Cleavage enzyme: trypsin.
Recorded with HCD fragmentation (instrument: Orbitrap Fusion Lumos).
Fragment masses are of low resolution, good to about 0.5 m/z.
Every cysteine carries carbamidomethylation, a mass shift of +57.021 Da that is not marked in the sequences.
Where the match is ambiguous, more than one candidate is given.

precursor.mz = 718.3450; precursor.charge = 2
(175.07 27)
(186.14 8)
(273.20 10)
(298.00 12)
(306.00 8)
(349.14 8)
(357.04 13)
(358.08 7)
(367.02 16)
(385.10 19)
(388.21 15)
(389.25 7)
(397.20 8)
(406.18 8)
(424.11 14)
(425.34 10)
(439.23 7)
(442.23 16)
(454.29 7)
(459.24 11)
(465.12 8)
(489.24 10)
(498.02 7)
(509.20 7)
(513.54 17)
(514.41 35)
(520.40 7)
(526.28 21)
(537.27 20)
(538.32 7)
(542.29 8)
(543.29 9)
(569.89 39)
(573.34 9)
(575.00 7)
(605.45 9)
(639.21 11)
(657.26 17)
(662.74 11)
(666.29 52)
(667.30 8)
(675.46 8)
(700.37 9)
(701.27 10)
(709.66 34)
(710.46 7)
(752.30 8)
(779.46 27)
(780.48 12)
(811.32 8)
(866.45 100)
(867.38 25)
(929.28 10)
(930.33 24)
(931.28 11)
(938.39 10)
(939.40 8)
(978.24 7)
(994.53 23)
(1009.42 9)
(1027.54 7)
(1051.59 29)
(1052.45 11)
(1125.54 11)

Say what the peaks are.
| m/z | ion |
|---|---|
| 175.07 | y1 +R |
| 537.27 | y4 +SFK |
| 666.29 | y5 +E |
| 779.46 | y6 +L |
| 866.45 | y7 +S |
| 994.53 | y8 +Q |
| 498.02 | y8++ |
| 1051.59 | y9 +G |
| 526.28 | y9++ |
| 569.89 | y10++ +S |
| 605.45 | y11++ +A |
| 662.74 | y12++ +D |
| 298.00 | b3 +(-17.03)-QDA |
| 385.10 | b4 +S |
| 442.23 | b5 +G |
| 657.26 | b7 +QS |
| 520.40 | y4-NH3 |
| 367.02 | b4-H2O |
| 424.11 | b5-H2O |
| 639.21 | b7-H2O |
| 752.30 | b8-H2O |
| 357.04 | a4 |
| 709.66 | parent-H2O++ |
| 538.32 | y4 isotope |
| 667.30 | y5 isotope |
| 780.48 | y6 isotope |
| 867.38 | y7 isotope |
| 1052.45 | y9 isotope |

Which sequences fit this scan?
(-17.03)-QDASGQSLESFKR (very high)

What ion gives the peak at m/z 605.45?
The ion at m/z 605.45 is y11++, corresponding to the last 11 residues (ASGQSLESFKR), charge 2+.

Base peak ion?
You are looking at y7 at m/z 866.45, which corresponds to the last 7 residues (SLESFKR), charge 1+.

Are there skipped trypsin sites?
1 (after K12).

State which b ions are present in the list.
b3, b4, b5 and b7.